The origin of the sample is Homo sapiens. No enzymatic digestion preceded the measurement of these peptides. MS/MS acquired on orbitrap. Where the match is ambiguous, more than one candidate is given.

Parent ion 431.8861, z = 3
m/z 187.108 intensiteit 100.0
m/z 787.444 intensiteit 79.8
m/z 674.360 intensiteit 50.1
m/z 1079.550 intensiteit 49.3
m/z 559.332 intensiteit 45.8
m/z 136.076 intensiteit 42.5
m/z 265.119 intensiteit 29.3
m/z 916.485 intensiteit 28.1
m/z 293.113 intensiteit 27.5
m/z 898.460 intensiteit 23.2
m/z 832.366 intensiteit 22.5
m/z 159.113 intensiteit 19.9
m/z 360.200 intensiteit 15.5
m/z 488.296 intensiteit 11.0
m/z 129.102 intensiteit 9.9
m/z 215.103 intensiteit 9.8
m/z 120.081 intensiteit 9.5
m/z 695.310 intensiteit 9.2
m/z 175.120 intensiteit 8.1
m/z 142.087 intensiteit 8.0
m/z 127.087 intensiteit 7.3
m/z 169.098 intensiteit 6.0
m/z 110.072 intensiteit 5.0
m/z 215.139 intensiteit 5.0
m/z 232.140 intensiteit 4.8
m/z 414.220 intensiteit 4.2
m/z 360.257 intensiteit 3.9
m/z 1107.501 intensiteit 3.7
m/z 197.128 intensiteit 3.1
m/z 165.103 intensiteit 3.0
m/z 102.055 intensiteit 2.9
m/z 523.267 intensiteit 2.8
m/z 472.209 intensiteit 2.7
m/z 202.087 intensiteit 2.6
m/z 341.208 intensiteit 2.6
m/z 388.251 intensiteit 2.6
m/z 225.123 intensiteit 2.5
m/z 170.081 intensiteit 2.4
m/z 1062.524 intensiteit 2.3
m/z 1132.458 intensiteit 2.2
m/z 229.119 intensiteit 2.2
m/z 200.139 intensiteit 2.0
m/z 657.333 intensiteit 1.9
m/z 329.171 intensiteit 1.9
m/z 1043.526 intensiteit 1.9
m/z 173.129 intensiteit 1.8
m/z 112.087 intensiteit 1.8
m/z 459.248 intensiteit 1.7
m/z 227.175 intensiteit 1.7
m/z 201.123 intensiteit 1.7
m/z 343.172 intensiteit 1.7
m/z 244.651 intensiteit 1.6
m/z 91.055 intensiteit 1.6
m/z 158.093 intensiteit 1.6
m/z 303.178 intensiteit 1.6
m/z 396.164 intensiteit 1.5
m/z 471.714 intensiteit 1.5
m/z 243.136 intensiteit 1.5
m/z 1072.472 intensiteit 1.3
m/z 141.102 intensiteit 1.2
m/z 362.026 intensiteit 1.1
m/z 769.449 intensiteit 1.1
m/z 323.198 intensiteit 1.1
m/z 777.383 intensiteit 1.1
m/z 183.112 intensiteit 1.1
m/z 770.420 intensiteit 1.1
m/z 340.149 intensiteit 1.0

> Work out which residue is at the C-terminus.
It is arginine (R).

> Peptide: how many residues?
Number of residues: 11.

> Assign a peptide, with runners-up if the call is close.
DVYELDAKQGR
Conf.: almost certain
Competing matches: none in contention

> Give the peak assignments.
102.055 imm(E); 112.087 imm(R-NH3); 136.076 imm(Y); 158.093 y1-NH3; 175.120 y1; 187.108 a2; 200.139 AK internal; 201.123 LD-CO internal; 215.103 b2; 215.139 EL-CO internal; 225.123 EL-H2O internal; 229.119 LD internal; 232.140 y2; 243.136 EL internal; 244.651 y4++; 265.119 YE-CO internal; 293.113 YE internal; 329.171 y6-NH3++; 343.172 y3-NH3; 360.200 y3; 488.296 y4; 559.332 y5; 657.333 y6-NH3; 674.360 y6; 770.420 y7-NH3; 787.444 y7; 916.485 y8; 1079.550 y9

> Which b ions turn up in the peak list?
b2.

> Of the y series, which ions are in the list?
y1, y2, y3, y4, y5, y6, y7, y8 and y9.

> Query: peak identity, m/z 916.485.
Peak at m/z 916.485, assigned y8: the last 8 residues (ELDAKQGR), charge 1+.

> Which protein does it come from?
Acid ceramidase (ASAH1, Q13510), residues 303 to 313.